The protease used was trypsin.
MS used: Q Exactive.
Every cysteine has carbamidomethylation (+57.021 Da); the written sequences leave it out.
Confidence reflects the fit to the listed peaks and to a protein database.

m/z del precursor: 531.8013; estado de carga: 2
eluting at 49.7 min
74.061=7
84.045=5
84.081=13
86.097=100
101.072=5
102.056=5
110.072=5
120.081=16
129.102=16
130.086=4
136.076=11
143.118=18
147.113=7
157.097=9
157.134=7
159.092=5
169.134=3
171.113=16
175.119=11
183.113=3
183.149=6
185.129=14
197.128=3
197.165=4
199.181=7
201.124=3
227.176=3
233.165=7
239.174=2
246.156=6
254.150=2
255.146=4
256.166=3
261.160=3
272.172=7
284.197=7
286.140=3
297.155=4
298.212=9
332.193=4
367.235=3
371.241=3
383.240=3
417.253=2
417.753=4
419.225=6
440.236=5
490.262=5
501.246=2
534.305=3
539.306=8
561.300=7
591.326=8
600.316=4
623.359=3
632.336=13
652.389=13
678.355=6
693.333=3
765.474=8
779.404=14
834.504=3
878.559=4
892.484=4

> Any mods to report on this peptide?
Modifications to report: none.

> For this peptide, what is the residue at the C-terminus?
K = lysine.

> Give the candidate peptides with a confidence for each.
GLLFAAASGQK
Match probability: 0.99

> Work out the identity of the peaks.
| m/z | ion |
|---|---|
| 147.113 | y1 |
| 332.193 | y3 |
| 419.225 | y4 |
| 490.262 | y5 |
| 561.300 | y6 |
| 632.336 | y7 |
| 779.404 | y8 |
| 892.484 | y9 |
| 171.113 | b2 |
| 284.197 | b3 |
| 129.102 | y1-H2O |
| 130.086 | y1-NH3 |
| 143.118 | a2 |
| 199.181 | LL-CO internal |
| 227.176 | LL internal |
| 233.165 | LF-CO internal |
| 261.160 | LF internal |
| 84.045 | immonium Q-NH3 |
| 84.081 | immonium K-NH3 |
| 86.097 | immonium L/I |
| 101.072 | immonium Q |
| 120.081 | immonium F |
Likely co-fragmented peptide: KWDAVVDTSGYVPR, 3+, precursor 531.61. Ions: y1 175.119, y2 272.172, y3 371.241, b4 501.246, y4 534.305, y5 591.326, b5 600.316, y6 678.355